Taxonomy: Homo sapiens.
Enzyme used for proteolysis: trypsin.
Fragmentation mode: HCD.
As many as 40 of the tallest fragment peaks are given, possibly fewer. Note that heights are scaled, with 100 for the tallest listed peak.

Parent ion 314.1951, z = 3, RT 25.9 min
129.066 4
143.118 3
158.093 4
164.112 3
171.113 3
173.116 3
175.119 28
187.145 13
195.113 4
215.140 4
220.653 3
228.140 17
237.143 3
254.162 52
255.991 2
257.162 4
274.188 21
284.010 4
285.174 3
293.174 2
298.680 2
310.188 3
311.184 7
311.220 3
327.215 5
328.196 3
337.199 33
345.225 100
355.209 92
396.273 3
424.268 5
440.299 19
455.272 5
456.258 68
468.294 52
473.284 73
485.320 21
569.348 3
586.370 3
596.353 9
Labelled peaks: y3 at 345.225, b3 at 355.209, y4 at 473.284, y4-17 at 456.258, b2 at 254.162, b4 at 468.294, b3-18 at 337.199, y1 at 175.119, y2 at 274.188, a4 at 440.299, TL-28 internal at 187.145, b5 at 596.353, y4-18 at 455.272, a3 at 327.215, TL internal at 215.140, y2-17 at 257.162, y1-17 at 158.093, AV-28 internal at 143.118, AV internal at 171.113, y5 at 586.370, y3^2 at 173.116, y4^2 at 237.143, y3-17 at 328.196, y5-17^2 at 285.174, b5^2 at 298.680
Top candidate: RPTLQAVR (prob. 0.99)
Calculated monoisotopic mass: 939.5614 Da
Bonds covered: 6 of 7
From protein: Rho GTPase-activating protein 12 (ARHGAP12, Q8IWW6)
Residues: 637-644
Precursor neutral mass: 939.563 Da
Residues whose order the peaks leave open: R1-P2